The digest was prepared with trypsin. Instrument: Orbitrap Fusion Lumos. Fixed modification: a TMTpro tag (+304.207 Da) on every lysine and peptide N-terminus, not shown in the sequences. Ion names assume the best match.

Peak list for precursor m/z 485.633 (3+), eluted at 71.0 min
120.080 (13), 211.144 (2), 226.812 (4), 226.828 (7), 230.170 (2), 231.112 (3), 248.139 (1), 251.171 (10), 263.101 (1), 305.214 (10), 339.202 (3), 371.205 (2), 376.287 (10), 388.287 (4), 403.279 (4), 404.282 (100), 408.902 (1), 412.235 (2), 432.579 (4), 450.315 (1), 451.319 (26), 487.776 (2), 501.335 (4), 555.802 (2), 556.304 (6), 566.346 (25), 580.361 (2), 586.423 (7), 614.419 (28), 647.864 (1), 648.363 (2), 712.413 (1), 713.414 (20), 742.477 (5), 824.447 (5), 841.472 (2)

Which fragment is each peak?
ion	m/z
y(1)	451.32
y(2)	566.35
y(3)	713.41
y(4)	841.47
b(1)	404.28
b(2)	501.34
b(3)	614.42
b(4)	742.48
y(4)-NH3	824.45
y(4)-H2O++	412.24
a(1)	376.29
a(3)	586.42
int. PL	211.14
int. FD	263.10
int. PLQ	339.20
Imm-F	120.08
whole tag	305.21

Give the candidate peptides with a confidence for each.
VPLQFDK - very high

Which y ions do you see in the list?
y1, y2, y3 and y4.

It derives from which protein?
Type 2 DNA topoisomerase 6 subunit B (top6B, Q6MJB6), residues 381 to 387.